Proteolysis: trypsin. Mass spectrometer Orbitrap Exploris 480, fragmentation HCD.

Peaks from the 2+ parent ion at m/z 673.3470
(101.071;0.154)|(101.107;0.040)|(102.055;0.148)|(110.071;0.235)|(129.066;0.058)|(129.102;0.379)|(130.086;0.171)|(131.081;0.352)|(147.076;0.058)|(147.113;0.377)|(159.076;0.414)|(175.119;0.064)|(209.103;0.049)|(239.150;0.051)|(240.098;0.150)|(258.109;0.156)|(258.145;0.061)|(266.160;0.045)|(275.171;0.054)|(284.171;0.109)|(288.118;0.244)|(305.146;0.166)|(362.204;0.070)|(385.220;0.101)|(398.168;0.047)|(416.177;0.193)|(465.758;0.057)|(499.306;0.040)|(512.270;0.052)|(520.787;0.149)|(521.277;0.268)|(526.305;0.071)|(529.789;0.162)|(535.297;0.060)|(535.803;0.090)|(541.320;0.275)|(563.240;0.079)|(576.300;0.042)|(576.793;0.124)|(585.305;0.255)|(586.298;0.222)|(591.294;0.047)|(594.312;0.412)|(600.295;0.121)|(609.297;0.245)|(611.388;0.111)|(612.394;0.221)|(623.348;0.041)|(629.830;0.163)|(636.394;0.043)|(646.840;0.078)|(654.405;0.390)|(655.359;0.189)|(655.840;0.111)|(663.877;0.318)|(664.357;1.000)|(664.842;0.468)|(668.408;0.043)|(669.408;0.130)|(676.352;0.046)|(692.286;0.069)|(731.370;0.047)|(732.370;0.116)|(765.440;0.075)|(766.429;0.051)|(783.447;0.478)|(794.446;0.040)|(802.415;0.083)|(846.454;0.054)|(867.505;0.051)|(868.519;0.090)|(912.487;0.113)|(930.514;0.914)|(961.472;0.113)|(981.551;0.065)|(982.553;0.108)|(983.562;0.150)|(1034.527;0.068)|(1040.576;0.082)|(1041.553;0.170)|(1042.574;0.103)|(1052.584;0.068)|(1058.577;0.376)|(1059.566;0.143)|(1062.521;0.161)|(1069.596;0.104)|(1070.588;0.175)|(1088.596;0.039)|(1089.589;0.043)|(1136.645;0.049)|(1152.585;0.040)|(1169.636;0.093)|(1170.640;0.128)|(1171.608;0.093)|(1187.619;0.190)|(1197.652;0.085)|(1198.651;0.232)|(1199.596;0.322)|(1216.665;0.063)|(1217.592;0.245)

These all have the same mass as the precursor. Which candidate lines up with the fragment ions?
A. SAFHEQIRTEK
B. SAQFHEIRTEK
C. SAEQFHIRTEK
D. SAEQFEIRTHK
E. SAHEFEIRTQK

Candidate D: SAEQFEIRTHK. b and y ions matched to peaks: 8 for A, 9 for B, 15 for C, 21 for D and 8 for E.

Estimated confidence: 99%
Identified fragments: imm Q = 101.071; imm K = 101.107; imm E = 102.055; imm H = 110.071; y_1-18 = 129.102; y_1-17 = 130.086; a_2 = 131.081; y_1 = 147.113; b_2 = 159.076; int. EQ-18 = 240.098; int. EQ = 258.109; y_2-18 = 266.160; y_2 = 284.171; b_3 = 288.118; y_3 = 385.220; b_4-18 = 398.168; b_4 = 416.177; y_7^2+ = 465.758; y_8-18^2+ = 520.787; y_8-17^2+ = 521.277; y_8^2+ = 529.789; y_4 = 541.320; b_5 = 563.240; y_9-18^2+ = 585.305; b_10-18^2+ = 591.294; y_9^2+ = 594.312; b_10^2+ = 600.295; y_10^2+ = 629.830; y_5-18 = 636.394; y_5 = 654.405; b_6 = 692.286; y_6-18 = 765.440; y_6 = 783.447; y_7 = 930.514; b_8 = 961.472; a_9 = 1034.527; y_8-17 = 1041.553; y_8 = 1058.577; b_9 = 1062.521; y_9 = 1187.619